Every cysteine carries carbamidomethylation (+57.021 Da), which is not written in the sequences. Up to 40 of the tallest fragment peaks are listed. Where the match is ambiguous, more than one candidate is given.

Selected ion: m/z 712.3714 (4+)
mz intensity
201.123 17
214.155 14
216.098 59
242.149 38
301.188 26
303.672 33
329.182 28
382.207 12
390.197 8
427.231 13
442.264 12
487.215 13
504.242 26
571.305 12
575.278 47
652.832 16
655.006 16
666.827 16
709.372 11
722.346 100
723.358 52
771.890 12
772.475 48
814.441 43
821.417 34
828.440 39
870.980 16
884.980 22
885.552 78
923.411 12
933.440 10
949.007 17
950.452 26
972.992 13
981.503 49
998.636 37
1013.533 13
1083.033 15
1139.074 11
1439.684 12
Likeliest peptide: SAGLIQISDPAQLLPIIQEVFANNEK with a calcium ion in place of two protons (+37.947 Da) (unlocalised) - 40%
Fragment annotation: 390.197 -> y3+ +NEK, 504.242 -> y4+ +N, 575.278 -> y5+ +A, 722.346 -> y6+ +F, 821.417 -> y7+ +V, 950.452 -> y8+ +E, 1139.074 -> y20++, 216.098 -> b3+ +SAG, 329.182 -> b4+ +L, 442.264 -> b5+ +I, 923.411 -> b9+, 487.215 -> y4-NH3+, 933.440 -> y8-NH3+, 301.188 -> a4+, 242.149 -> int(AGL)

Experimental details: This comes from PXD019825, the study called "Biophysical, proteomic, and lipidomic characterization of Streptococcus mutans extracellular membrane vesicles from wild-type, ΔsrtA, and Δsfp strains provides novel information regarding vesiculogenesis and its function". The sample comes from Streptococcus mutans serotype C. Recorded for this sample: material: cytoplasmic membrane; medium: Terleckyj defined medium; genotype: wild type. Proteins were proteolysed with trypsin. Measured on Q Exactive HF.